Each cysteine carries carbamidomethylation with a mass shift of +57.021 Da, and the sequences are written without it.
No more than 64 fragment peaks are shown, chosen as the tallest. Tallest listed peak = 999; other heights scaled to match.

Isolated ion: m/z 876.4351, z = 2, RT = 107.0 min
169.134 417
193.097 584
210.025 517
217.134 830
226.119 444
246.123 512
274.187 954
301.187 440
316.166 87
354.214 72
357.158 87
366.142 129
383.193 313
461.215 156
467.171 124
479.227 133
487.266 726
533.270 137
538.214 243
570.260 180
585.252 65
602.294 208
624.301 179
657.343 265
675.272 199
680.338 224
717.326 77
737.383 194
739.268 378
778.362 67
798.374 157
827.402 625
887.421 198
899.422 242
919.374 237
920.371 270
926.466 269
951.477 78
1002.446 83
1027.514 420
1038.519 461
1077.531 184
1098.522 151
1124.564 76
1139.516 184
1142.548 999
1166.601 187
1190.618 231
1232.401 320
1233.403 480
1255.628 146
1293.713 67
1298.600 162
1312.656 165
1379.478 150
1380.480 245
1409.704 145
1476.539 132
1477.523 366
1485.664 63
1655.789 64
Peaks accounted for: y2 274.187 | y5 533.270 | y6 680.338 | y7 827.402 | y8 926.466 | y9 1027.514 | y10 1142.548 | y11 1255.628 | y12 1312.656 | y13 1409.704 | b6-H2O 479.227 | int(PGID) 383.193
Peptide: IDGGPGIDTVFFSGDVR
ID confidence: 0.99
Close rivals: none in contention
Modifications: none
Molecular formula: C78H118N20O26
Theoretical neutral mass: 1750.8526 Da
Precursor error: +1.7 ppm
Explained intensity: 27%
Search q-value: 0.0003
Stretches of unproven order: I1-G4, S13-D15, V16-R17

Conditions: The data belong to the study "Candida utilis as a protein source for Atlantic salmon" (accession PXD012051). This sample is of Salmo salar origin. Experimental condition: material: blood plasma. Digested with trypsin. The instrument was Q Exactive.